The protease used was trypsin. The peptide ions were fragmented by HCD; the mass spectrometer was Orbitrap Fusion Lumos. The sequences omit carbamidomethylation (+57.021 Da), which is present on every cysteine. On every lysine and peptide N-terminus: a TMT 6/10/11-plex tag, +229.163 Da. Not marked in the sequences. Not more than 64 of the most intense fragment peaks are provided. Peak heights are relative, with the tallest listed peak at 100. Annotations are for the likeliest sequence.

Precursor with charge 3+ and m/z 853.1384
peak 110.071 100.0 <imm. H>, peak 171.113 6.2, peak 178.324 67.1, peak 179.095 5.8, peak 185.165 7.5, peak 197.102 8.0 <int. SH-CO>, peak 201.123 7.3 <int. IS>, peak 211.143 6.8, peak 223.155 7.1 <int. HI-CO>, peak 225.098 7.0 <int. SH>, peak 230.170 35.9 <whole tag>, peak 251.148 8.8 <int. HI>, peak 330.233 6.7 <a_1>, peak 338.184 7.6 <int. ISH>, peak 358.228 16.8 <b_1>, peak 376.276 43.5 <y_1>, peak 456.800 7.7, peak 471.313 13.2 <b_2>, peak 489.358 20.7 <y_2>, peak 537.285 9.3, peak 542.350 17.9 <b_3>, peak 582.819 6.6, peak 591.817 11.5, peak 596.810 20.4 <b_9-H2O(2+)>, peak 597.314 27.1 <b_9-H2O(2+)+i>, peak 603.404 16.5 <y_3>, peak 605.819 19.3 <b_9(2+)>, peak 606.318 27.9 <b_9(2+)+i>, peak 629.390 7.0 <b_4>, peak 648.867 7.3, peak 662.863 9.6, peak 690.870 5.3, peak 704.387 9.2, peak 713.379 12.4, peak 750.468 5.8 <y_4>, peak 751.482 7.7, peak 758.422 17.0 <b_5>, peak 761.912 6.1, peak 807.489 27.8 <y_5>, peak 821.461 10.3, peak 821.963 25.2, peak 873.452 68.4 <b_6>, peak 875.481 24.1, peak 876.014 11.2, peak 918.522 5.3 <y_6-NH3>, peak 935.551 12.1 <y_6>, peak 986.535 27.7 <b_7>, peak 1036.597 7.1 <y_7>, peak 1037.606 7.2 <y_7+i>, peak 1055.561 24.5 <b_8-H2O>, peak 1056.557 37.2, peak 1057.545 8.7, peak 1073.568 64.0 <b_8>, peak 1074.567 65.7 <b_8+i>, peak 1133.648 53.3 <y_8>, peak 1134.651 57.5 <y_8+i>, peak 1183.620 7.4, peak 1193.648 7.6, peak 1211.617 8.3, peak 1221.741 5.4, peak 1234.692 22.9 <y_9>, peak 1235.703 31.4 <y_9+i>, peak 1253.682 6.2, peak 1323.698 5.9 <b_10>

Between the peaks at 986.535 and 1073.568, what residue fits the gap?
The gap equals 87.033 and corresponds to serine (S), which has a residue mass of 87.032.

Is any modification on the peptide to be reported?
None to report.

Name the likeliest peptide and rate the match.
QLASEDISHITPTQGFNIK, 99%

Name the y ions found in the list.
y1, y2, y3, y4, y5, y6, y7, y8 and y9.

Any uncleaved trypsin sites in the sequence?
Count: 0.

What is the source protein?
ADP-ribosylation factor-like protein 3 (ARL3, P36405), residues 36 to 54.

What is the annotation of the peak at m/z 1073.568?
m/z 1073.568 represents b_8, namely the first 8 residues (QLASEDIS), charge 1+.